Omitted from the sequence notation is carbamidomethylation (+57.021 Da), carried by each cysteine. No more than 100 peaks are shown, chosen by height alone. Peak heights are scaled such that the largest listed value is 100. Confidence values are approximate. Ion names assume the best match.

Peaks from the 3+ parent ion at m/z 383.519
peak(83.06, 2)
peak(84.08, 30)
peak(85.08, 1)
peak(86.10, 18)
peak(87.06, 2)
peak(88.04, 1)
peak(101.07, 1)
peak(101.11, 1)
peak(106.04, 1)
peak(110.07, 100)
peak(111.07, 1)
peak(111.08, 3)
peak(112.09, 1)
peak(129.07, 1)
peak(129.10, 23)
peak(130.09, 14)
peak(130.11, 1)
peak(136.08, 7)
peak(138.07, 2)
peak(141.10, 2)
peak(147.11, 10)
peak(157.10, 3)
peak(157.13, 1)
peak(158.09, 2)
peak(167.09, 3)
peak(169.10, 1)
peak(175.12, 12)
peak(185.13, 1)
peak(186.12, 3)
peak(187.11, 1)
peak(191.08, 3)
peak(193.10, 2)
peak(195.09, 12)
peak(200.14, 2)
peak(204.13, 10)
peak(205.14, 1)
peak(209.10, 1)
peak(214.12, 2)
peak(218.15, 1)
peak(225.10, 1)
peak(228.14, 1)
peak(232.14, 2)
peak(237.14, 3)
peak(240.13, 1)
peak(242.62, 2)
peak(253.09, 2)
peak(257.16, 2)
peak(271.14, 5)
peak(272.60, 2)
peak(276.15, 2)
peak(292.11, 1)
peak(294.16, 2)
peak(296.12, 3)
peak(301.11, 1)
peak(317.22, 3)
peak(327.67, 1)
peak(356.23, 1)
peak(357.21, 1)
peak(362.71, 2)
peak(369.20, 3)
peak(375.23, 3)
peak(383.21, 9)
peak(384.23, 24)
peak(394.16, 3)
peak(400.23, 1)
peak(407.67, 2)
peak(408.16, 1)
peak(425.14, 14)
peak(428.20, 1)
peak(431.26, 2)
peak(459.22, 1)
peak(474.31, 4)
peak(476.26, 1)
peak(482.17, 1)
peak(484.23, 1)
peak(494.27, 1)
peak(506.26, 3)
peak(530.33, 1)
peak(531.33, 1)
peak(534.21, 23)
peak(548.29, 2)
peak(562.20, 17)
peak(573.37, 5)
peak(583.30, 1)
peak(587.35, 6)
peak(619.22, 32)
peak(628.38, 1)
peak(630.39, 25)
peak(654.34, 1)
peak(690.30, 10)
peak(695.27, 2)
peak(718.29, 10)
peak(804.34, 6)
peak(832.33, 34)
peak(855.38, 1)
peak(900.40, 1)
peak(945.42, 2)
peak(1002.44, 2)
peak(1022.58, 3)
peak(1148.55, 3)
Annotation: 84.08 immonium K-NH3, 85.08 immonium K-NH3 isotope, 86.10 immonium L/I, 87.06 immonium N, 88.04 immonium D, 101.11 immonium K, 110.07 immonium H, 111.08 immonium H isotope, 129.10 y1-H2O, 130.09 y1-NH3, 130.11 y1-H2O isotope, 147.11 y1, 157.10 internal GV, 167.09 a2, 186.12 y2-H2O, 187.11 y2-NH3, 195.09 b2, 200.14 internal NL-CO, 204.13 y2, 205.14 y2 isotope, 214.12 internal VN, 225.10 internal DH-CO, 228.14 internal NL, 253.09 internal DH, 271.14 internal GVN, 272.60 b5-H2O(2+), 292.11 b3-H2O, 294.16 internal HGV, 301.11 b6-H2O(2+), 317.22 y3, 362.71 y7(2+), 407.67 b8-H2O(2+), 408.16 b8-NH3(2+), 425.14 b4, 431.26 y4, 530.33 y5, 534.21 a5, 562.20 b5, 587.35 y6, 619.22 b6, 690.30 a7, 718.29 b7, 804.34 a8, 832.33 b8, 945.42 b9, 1002.44 b10, 1148.55 precursor
Candidate peptides:
1. HGDDHGVNLGK (0.99)
Modifications: none
Elemental formula: C47H73N17O17
Matched intensity: 73%
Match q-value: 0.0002
Observed mass: 1147.535 Da

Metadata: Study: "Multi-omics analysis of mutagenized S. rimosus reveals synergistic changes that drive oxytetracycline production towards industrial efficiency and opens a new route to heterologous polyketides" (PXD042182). organism=Streptomyces rimosus subsp. rimosus. Proteins were digested with trypsin. Measured on Q Exactive HF. Fragment peaks have been charge-reduced to 1+ wherever their charge could be determined.